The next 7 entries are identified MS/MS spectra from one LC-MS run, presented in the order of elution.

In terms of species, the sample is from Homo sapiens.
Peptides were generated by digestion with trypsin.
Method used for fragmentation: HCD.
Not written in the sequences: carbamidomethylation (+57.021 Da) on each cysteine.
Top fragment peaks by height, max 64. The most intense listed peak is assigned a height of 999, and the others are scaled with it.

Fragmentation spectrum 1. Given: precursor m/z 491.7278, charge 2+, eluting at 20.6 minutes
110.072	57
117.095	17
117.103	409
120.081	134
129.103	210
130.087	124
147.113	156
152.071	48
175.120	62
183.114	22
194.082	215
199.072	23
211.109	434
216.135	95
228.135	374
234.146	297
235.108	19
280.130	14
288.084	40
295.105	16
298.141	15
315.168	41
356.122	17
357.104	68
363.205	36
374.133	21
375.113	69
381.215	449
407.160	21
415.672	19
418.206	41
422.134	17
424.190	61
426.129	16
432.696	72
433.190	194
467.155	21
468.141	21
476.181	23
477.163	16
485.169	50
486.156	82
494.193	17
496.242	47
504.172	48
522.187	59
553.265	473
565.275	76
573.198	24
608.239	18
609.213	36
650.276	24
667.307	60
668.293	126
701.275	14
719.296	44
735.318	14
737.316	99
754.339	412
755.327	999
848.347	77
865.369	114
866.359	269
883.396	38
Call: VQSN(+0.98)GDFSK
Est. probability: 0.99
Other possibilities: none in contention
Precursor neutral mass: 981.441 Da
Labelled peaks: y7 755.33; y5 553.27; y3 381.22; b2-17 211.11; b2 228.14; y2 234.15; y8-17 866.36; y1-18 129.10; y8-18^2 433.19; y1 147.11; Imm-F 120.08; y6 668.29; y1-17 130.09; y8-18 865.37; y7-18 737.32; y2-18 216.14; internal SN(+0.98)GD 375.11; y4 496.24; b3 315.17; internal N(+0.98)GD 288.08; y3-18 363.21; y6-18 650.28; internal GDFS 407.16; internal FS 235.11; b3-17 298.14

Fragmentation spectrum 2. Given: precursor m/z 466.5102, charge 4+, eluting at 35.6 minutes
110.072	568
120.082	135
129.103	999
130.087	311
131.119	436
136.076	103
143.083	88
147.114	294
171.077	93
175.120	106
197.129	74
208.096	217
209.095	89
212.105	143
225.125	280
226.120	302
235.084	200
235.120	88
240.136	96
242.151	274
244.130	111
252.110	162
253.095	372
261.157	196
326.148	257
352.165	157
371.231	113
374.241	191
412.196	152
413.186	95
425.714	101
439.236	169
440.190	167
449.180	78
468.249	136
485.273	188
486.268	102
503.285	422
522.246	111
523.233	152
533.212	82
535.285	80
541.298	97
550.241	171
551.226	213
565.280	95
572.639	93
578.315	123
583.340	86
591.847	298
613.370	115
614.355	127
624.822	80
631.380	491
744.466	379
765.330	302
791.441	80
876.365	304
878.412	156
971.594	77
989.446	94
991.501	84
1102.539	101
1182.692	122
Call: LQSTNHPNNLLKELNK
Est. probability: 0.99
Other possibilities: none in contention
Precursor neutral mass: 1862.012 Da
Labelled peaks: y1-18 129.10; Imm-H 110.07; y5 631.38; y4 503.29; y6 744.47; y1-17 130.09; y10^2 591.85; y1 147.11; b2-17 225.13; b2 242.15; internal PNN 326.15; y2 261.16; y3 374.24; y4-18 485.27; internal STNH 440.19; y5-17 614.36; y10 1182.69; y5-18 613.37; internal LKE 371.23; y2-17 244.13; b10-17 1102.54; y14^3 541.30; b9-17 989.45; y10-17^2 583.34; y8 971.59

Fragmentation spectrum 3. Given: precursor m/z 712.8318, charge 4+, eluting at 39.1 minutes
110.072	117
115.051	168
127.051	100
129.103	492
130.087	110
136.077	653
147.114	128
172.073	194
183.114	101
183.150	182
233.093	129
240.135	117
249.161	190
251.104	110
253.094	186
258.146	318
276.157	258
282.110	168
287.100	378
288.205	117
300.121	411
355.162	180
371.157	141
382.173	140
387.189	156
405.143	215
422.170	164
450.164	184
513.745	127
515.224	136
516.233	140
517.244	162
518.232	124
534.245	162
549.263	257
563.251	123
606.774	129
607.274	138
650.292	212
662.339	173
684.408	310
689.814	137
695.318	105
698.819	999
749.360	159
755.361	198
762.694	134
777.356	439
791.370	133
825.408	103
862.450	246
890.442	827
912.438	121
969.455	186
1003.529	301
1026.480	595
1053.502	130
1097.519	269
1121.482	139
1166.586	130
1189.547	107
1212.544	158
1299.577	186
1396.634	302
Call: GGGDYLGADRN(+0.98)YVLPSDAGGSYKEEEK
Est. probability: 0.98
Other possibilities: none in contention
Precursor neutral mass: 2847.298 Da
Labelled peaks: y13^2 698.82; Imm-Y 136.08; y9 1026.48; y1-18 129.10; internal PSD 300.12; b4 287.10; y2-18 258.15; y13 1396.63; y10 1097.52; y2 276.16; y10^2 549.26; y12^2 650.29; y14^2 755.36; b3 172.07; y12 1299.58; y8 969.46; b5 450.16; y5 662.34; b2 115.05; internal PSD-18 282.11; a5 422.17; y4 534.25; y11 1212.54; y3-18 387.19; internal PSDA 371.16; y4-18 516.23; y11^2 isotope 607.27; y13-18^2 689.81; y21^3 762.69; y11^2 606.77; internal SY-18 233.09; y1 147.11; y9^2 513.75; b6 563.25; y7 912.44; internal SY 251.10; y1-17 130.09; y6 825.41

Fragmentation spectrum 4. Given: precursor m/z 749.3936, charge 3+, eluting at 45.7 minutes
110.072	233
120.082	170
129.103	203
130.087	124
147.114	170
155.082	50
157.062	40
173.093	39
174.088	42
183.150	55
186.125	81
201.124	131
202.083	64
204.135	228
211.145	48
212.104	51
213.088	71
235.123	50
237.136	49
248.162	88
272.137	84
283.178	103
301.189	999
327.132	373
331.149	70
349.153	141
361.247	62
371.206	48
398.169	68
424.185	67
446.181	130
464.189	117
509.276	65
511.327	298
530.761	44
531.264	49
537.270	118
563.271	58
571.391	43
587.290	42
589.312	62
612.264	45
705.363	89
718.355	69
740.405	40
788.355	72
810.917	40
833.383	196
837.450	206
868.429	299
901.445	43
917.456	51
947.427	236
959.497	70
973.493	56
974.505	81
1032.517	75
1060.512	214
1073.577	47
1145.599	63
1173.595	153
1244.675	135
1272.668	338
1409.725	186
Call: RDGIFEN(+0.98)NIIVHPNDPLPGK
Est. probability: 0.95
Other possibilities: none in contention
Precursor neutral mass: 2245.159 Da
Labelled peaks: y3 301.19; internal PND 327.13; b11 1272.67; b15^2 868.43; y5 511.33; b8 947.43; Imm-H 110.07; y2 204.14; b9 1060.51; y8 837.45; y1-18 129.10; b7 833.38; b12 1409.73; y1 147.11; Imm-F 120.08; b10 1173.60; a11 1244.68; y1-17 130.09; internal PNDPL 537.27; internal HPND 464.19; y3-18 283.18; b12^2 705.36; b2 272.14; y9 974.51; y2-18 186.13; a9 1032.52; internal DP 213.09; b6 718.36; internal PNDP 424.19; a10 1145.60; b5 589.31; b17^2 973.49; internal PL-28 183.15; internal PN 212.10; internal PG 155.08; internal VH 237.14; b9^2 isotope 531.26; internal PL 211.15; y10 1073.58; b9^2 530.76; b14^2 810.92

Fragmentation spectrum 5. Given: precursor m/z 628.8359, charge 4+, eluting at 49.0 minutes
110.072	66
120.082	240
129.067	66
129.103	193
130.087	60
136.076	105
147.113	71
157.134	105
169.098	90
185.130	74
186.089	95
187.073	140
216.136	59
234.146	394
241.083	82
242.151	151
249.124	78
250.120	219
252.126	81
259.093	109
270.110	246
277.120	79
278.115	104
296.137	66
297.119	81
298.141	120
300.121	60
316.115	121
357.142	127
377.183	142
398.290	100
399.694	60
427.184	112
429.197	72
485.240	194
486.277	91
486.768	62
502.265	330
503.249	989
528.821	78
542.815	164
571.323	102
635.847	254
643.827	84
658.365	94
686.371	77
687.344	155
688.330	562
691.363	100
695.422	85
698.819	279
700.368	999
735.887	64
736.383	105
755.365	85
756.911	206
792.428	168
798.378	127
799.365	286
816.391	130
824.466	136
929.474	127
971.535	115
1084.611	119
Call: RKLPAEEFLGEELALQGQPGN(+0.98)SK
Est. probability: 0.98
Other possibilities: none in contention
Precursor neutral mass: 2511.314 Da
Labelled peaks: b12^2 700.37; y5 503.25; y7 688.33; y2 234.15; y8-17 799.37; b11^2 635.85; internal PGN(+0.98) 270.11; Imm-F 120.08; b13^2 756.91; y5-18 485.24; y1-18 129.10; b14^2 792.43; b9^2 542.82; internal LQ 242.15; internal GE 187.07; b7 824.47; y8 816.39; internal PGN(+0.98)S 357.14; y8-18 798.38; y9 929.47; internal GEE 316.12; internal PAE 298.14; b9 1084.61; b8 971.54; internal PAEE 427.18; internal EE 259.09; internal LA-28 157.13; b10^2 571.32; b3 398.29; b12-18^2 691.36; internal QG 186.09; b8^2 486.28; internal PA 169.10; b6 695.42; internal EE-18 241.08; y5^2 252.13; internal EF 277.12; internal EF-28 249.12; internal LA 185.13; internal LGEE 429.20; y1 147.11; y1-17 130.09; y8-18^2 399.69; y2-18 216.14

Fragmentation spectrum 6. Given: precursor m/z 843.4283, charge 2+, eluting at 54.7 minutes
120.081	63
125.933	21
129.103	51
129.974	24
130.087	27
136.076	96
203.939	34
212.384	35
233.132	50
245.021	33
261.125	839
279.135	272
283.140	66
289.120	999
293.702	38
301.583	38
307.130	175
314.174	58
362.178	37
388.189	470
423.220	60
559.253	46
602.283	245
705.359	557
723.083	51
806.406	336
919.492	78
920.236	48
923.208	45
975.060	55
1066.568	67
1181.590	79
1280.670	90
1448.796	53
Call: (+42.01)-TYVVDFITPANFEK
Est. probability: 0.99
Other possibilities: none in contention
Precursor neutral mass: 1684.842 Da
Labelled peaks: b2-18 289.12; y6 705.36; b3-18 388.19; y7 806.41; a2 279.14; b5-18 602.28; b2 307.13; Imm-Y 136.08; y10 1181.59; y8 919.49; y9 1066.57; internal PAN 283.14; Imm-F 120.08; internal VVD 314.17; y1-18 129.10; internal PANFE 559.25; y1-17 130.09

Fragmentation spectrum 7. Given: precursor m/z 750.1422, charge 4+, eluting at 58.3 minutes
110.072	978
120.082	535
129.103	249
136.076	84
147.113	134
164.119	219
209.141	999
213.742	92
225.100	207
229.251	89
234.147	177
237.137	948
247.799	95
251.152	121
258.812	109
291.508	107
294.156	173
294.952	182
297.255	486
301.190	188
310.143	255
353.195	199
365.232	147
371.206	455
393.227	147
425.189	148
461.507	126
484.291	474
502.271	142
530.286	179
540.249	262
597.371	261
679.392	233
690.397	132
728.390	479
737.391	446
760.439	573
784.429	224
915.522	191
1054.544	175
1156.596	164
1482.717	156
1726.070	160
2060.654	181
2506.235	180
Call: HVGVHKGSLPPDFTIEQTFM(+15.99)YIIHSK
Est. probability: 0.90
Other possibilities: none in contention
Precursor neutral mass: 2996.540 Da
Labelled peaks: a2 209.14; Imm-H 110.07; b2 237.14; y6 760.44; Imm-F 120.08; y4 484.29; y3 371.21; y5 597.37; internal PPD 310.14; y1-18 129.10; b8-18 784.43; internal HS 225.10; y3-18 353.20; b9 915.52; b5 530.29; y2 234.15; y8 1054.54; b3 294.16; b4 393.23; a4 365.23; y1 147.11; internal IH 251.15; Imm-Y 136.08